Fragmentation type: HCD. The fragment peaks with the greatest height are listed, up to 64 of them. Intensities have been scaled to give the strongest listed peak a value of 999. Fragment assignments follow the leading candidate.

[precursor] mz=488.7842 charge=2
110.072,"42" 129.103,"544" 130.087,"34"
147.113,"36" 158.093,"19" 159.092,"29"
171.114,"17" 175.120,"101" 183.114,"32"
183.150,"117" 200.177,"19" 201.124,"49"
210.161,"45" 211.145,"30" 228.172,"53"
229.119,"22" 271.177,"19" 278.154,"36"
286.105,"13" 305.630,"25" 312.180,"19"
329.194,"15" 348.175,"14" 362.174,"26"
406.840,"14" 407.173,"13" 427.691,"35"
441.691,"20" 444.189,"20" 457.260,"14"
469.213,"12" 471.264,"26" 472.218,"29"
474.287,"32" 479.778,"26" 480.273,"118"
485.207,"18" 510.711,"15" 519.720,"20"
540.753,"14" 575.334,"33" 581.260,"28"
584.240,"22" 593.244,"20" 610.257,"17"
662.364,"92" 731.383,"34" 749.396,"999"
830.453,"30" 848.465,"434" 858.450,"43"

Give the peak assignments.
158.093 is y1-NH3, 159.092 is W immonium, 175.120 is y1, 200.177 is a2, 210.161 is b2-H2O, 211.145 is b2-NH3, 228.172 is b2, 271.177 is y2-NH3, 457.260 is y3-NH3, 474.287 is y3, 479.778 is parent-H2O 2+, 480.273 is parent-NH3 2+, 575.334 is y4, 662.364 is y5, 731.383 is y6-H2O, 749.396 is y6, 830.453 is y7-H2O, 848.465 is y7

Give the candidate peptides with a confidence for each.
KVSSTWLR (0.99)